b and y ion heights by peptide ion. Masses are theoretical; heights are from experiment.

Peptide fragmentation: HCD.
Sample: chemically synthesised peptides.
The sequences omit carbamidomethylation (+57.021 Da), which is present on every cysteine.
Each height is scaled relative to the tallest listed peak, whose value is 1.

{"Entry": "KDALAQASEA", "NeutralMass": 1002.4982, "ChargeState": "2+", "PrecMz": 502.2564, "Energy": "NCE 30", "mz": [219.098, 244.129, 250.147, 306.130, 314.177, 315.166, 349.695, 377.167, 393.211, 428.250, 457.733, 499.287, 505.225, 576.262, 627.346, 689.346, 698.383, 785.415, 914.458], "intensity": [0.37, 0.23, 0.03, 0.25, 0.50, 0.23, 0.28, 0.15, 0.17, 0.48, 0.03, 0.73, 0.10, 0.05, 0.87, 0.05, 1.00, 0.67, 0.32], "assignment": ["y2", "b2", "b5++", "y3", "b6++", "b3", "b7++", "y4", "b8++", "b4", "b9++", "b5", "y5", "y6", "b6", "y7", "b7", "b8", "b9"]}

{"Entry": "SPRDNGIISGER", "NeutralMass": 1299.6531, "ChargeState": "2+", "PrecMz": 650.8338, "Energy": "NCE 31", "mz": [175.119, 185.092, 341.193, 361.183, 448.215, 456.220, 558.791, 561.299, 570.263, 607.318, 674.383, 731.405, 740.369, 845.448, 853.453, 940.485, 960.474, 1126.549], "intensity": [1.00, 0.06, 0.17, 0.10, 0.26, 0.39, 0.35, 0.27, 0.05, 0.18, 0.07, 0.21, 0.33, 0.49, 0.39, 0.17, 0.45, 0.57], "assignment": ["y1", "b2", "b3", "y3", "y4", "b4", "y10++", "y5", "b5", "y11++", "y6", "y7", "b7", "y8", "b8", "b9", "y9", "b11"]}

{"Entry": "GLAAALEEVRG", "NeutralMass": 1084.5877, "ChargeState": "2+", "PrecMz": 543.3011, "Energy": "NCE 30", "mz": [171.113, 232.140, 242.150, 313.187, 331.209, 351.693, 384.224, 387.211, 422.730, 458.248, 460.251, 497.308, 589.294, 702.378, 773.415, 844.452, 915.489], "intensity": [0.64, 0.08, 0.84, 0.29, 0.18, 0.06, 0.20, 0.05, 0.02, 0.02, 0.24, 0.04, 0.74, 0.85, 1.00, 0.68, 0.54], "assignment": ["b2", "y2", "b3", "b4", "y3", "y6++", "b5", "y7++", "y8++", "y9++", "y4", "b6", "y5", "y6", "y7", "y8", "y9"]}

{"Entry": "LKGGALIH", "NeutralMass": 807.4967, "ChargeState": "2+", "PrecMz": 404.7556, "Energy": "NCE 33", "mz": [156.077, 242.186, 269.161, 348.214, 382.245, 427.266, 510.303, 540.350, 567.325, 695.420], "intensity": [1.00, 0.03, 0.12, 0.10, 0.02, 0.04, 0.02, 0.05, 0.21, 0.03], "assignment": ["y1", "b2", "y2", "y7++", "y3", "b5", "y5", "b6", "y6", "y7"]}

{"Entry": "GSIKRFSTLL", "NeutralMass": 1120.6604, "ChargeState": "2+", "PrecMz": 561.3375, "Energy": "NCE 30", "mz": [132.102, 145.061, 245.186, 345.208, 346.234, 388.724, 432.769, 433.266, 439.248, 489.311, 495.790, 532.827, 542.341, 689.409, 736.435, 776.441, 864.530, 877.489, 977.614, 990.573], "intensity": [0.19, 0.07, 0.28, 0.04, 0.04, 0.08, 0.13, 0.08, 0.29, 0.19, 1.00, 0.09, 0.12, 0.11, 0.21, 0.18, 0.28, 0.21, 0.06, 0.15], "assignment": ["y1", "b2", "y2", "b6++", "y3", "b7++", "y7++", "y4", "b8++", "y8++", "b9++", "y9++", "b5", "b6", "y6", "b7", "y7", "b8", "y8", "b9"]}

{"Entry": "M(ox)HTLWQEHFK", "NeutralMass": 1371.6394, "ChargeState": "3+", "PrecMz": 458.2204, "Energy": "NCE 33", "mz": [147.113, 216.124, 285.102, 294.181, 343.160, 344.674, 386.149, 407.189, 431.240, 437.714, 471.711, 494.256, 499.233, 544.780, 560.283, 613.309, 685.313, 688.341, 813.371, 874.421, 942.414, 987.505, 1088.552], "intensity": [0.28, 0.12, 1.00, 0.75, 0.13, 0.03, 0.74, 0.06, 0.69, 0.09, 0.04, 0.07, 0.58, 0.08, 0.68, 0.05, 0.13, 0.56, 0.05, 0.37, 0.08, 0.05, 0.01], "assignment": ["y1", "y3++", "b2", "y2", "b5++", "y5++", "b3", "b6++", "y3", "y6++", "b7++", "y7++", "b4", "y8++", "y4", "y9++", "b5", "y5", "b6", "y6", "b7", "y7", "y8"]}